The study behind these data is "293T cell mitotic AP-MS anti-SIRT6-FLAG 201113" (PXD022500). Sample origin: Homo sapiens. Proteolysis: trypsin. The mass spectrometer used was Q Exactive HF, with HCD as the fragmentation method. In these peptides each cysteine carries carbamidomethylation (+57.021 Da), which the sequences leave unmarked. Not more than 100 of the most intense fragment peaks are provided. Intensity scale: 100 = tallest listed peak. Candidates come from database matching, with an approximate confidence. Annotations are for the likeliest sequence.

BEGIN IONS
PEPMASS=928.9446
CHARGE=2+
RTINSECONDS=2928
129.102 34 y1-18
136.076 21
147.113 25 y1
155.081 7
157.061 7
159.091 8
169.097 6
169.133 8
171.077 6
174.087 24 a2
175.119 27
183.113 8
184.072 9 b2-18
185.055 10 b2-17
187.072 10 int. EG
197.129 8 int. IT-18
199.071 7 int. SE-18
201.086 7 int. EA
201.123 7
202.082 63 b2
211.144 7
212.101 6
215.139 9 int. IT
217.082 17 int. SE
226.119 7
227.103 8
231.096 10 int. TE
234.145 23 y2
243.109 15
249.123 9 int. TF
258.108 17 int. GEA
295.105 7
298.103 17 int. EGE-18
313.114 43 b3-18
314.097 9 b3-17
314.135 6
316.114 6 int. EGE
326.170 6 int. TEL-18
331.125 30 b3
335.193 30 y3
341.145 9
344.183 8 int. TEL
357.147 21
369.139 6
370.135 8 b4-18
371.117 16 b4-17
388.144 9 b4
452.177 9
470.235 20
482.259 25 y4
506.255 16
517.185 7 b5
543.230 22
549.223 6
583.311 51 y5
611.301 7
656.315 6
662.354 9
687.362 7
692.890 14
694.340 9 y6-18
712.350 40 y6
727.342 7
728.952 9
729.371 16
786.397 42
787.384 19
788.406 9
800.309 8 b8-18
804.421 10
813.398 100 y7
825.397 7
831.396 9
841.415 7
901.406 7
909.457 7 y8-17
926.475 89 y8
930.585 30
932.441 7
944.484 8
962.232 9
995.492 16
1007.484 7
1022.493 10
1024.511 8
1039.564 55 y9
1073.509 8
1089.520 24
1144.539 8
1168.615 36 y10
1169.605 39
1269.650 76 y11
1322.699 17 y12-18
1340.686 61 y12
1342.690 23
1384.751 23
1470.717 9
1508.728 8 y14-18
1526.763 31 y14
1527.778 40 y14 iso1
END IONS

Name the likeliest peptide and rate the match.
NSEGEATELITETFTSK
P(correct): 99%

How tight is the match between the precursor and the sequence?
Calculated m/z 928.9416 implies an error of +3.2 ppm.

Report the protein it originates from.
General transcription and DNA repair factor IIH helicase/translocase subunit XPB (ERCC3, P19447), residues 201 to 217.

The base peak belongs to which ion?
The ion y7 accounts for m/z 813.398: the last 7 residues (TETFTSK), charge 1+.

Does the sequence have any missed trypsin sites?
No site was missed.